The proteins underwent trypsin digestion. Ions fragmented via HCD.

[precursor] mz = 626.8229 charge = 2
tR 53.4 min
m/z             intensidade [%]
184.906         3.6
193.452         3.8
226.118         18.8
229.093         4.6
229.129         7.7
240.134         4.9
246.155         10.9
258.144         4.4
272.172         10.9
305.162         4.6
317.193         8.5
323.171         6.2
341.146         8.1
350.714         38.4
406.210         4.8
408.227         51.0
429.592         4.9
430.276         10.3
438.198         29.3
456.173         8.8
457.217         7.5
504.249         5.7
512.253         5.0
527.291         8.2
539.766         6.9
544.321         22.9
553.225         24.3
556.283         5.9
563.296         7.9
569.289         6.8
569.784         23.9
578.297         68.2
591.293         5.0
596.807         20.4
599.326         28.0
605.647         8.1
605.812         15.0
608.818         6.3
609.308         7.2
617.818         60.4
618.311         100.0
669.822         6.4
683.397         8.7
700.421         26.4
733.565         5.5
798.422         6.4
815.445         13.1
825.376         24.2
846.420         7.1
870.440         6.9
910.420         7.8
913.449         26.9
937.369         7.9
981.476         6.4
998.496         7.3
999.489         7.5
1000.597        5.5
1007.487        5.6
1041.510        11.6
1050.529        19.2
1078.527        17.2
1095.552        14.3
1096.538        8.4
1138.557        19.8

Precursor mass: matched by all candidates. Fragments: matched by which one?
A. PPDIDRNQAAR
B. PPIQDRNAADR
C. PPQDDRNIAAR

Answer: C (PPQDDRNIAAR).

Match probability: 99%
Peak identities: 246.16: y2 | 317.19: y3 | 430.28: y4 | 544.32: y5 | 700.42: y6 | 350.71: y6^2 | 815.45: y7 | 408.23: y7^2 | 578.30: y10^2 | 323.17: b3 | 438.20: b4 | 553.23: b5 | 1007.49: b9 | 504.25: b9^2 | 1078.53: b10 | 539.77: b10^2 | 229.13: y2-NH3 | 527.29: y5-NH3 | 683.40: y6-NH3 | 798.42: y7-NH3 | 913.45: y8-NH3 | 1041.51: y9-NH3 | 1138.56: y10-NH3 | 569.29: y10-H2O^2 | 569.78: y10-NH3^2 | 305.16: b3-H2O | 1050.53: a10 | 617.82: prec-H2O^2 | 618.31: prec-NH3^2 | 226.12: internal PQ | 341.15: internal PQD | 456.17: internal PQDD